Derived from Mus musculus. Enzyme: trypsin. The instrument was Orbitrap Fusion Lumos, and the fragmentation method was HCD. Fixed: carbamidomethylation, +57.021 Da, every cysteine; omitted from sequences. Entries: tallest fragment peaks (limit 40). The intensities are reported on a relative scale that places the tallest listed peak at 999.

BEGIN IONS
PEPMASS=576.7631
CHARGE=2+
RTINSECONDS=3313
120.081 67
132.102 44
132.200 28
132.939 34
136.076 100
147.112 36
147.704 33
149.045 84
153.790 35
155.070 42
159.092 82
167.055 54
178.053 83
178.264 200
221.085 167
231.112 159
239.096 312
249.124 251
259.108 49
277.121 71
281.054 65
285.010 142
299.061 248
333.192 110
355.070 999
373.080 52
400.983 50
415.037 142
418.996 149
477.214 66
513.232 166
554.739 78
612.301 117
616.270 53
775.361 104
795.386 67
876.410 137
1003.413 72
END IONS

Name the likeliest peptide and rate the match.
EFTYVHDEL
Conf.: near certain

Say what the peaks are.
m/z 120.081: F immonium
m/z 132.102: y1
m/z 136.076: Y immonium
m/z 249.124: a2
m/z 259.108: b2-H2O
m/z 277.121: b2
m/z 513.232: y4
m/z 612.301: y5
m/z 775.361: y6
m/z 876.410: y7
m/z 1003.413: b8-H2O

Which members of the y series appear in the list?
y1, y4, y5, y6 and y7.